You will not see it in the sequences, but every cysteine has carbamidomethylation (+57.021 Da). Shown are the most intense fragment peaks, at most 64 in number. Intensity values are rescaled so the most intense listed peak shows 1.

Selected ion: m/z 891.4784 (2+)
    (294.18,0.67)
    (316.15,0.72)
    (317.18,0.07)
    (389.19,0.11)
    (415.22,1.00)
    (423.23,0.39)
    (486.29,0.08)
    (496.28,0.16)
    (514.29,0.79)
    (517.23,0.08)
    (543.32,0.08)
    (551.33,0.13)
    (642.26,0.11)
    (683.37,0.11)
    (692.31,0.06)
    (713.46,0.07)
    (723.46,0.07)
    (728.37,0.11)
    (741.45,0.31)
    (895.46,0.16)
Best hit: SVEVVKVTEEMKEFK
Estimated confidence: very strong
PTMs: none
Bond coverage: 7 of 14
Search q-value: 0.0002
Species: Hordeum vulgare
Fragment annotation:
- 415.22: b4
- 514.29: b5
- 316.15: b3
- 294.18: y2
- 423.23: y3
- 741.45: b7
- 496.28: b5-H2O
- 551.33: y4
- 713.46: a7

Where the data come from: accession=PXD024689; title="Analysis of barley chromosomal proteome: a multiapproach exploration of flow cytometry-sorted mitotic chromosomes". The sample was obtained from Hordeum vulgare. The sample: strain: Morex. Digestion: trypsin. The peptides were measured on maXis.